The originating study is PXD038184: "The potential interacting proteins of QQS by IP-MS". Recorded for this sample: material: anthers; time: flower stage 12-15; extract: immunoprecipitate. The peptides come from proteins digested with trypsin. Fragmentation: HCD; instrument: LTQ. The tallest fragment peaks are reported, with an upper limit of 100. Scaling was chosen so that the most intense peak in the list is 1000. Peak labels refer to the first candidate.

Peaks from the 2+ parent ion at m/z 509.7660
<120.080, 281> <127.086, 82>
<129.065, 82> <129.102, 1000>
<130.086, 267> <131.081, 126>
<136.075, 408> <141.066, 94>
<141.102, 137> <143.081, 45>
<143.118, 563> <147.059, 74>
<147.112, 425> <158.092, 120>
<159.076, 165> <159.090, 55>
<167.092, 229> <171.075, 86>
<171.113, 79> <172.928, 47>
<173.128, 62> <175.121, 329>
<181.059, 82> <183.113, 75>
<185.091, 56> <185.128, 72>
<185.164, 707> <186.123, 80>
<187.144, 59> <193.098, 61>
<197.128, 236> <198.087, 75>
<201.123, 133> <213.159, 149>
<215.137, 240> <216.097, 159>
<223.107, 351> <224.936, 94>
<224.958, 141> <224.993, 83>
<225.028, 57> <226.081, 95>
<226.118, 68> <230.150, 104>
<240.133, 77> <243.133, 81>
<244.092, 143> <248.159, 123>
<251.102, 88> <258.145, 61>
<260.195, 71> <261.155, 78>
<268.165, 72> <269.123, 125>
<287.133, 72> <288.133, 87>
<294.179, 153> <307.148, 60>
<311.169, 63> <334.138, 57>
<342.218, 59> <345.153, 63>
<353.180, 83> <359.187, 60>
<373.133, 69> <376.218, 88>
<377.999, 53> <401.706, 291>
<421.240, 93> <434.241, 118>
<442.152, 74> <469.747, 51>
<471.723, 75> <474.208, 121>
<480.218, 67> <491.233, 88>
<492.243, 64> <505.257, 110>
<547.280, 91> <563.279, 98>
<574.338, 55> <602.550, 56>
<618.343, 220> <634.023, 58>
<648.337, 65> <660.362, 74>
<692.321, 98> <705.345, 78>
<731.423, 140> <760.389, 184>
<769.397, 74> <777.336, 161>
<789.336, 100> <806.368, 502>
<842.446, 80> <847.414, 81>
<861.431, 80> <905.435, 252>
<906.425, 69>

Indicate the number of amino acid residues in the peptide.
Residue count: 8.

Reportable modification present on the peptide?
Yes; propionamide on C6.

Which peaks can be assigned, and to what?
129.102 -> y1-H2O | 130.086 -> y1-NH3 | 147.112 -> y1 | 185.164 -> a2 | 213.159 -> b2 | 260.195 -> y2 | 373.133 -> int. NEE | 434.241 -> y3 | 563.279 -> y4 | 692.321 -> y5 | 789.336 -> y6-NH3 | 806.368 -> y6 | 905.435 -> y7

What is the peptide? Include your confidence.
IVNEEC(pam)LK
Probability: 0.90

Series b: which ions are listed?
b2.

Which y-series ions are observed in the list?
y1, y2, y3, y4, y5, y6 and y7.

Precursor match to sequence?
The calculated m/z equals 509.7655; accordingly, the error equals +0.9 ppm.